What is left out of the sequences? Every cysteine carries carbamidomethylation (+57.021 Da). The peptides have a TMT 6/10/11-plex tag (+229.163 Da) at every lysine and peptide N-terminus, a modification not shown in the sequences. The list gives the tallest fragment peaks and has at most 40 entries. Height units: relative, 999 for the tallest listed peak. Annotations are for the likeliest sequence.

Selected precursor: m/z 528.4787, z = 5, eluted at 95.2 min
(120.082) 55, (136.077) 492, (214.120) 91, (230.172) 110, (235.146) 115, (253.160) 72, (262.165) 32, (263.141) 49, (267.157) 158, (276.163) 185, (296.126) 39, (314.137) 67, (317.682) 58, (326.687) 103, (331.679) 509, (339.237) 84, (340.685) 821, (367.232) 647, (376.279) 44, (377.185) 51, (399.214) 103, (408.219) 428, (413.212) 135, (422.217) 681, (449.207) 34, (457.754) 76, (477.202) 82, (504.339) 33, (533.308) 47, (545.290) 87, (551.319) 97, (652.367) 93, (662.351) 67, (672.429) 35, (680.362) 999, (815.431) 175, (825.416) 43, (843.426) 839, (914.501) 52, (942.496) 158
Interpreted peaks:
| m/z | ion |
|---|---|
| 120.082 | F immonium |
| 230.172 | tag ion |
| 376.279 | y1 |
| 504.339 | y2 |
| 545.290 | b8++ |
| 672.429 | y4 |
Leading candidate: RGQFEAGNFLSDWNDPAQK [low]
Measured neutral mass: 2637.357 Da

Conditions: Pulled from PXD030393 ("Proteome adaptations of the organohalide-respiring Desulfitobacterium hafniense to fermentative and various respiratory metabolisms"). In terms of species, the sample is from Desulfitobacterium hafniense DCB-2. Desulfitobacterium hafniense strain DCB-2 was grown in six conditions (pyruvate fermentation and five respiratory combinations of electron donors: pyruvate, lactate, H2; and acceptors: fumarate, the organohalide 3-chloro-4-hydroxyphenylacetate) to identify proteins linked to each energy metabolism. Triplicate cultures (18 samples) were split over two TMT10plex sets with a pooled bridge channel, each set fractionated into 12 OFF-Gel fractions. The sample: strain: DCB-2; material: cells; extract: OFF-Gel peptide fraction; fraction: 02. The digest was prepared with trypsin. Measured on Orbitrap Fusion Lumos (HCD).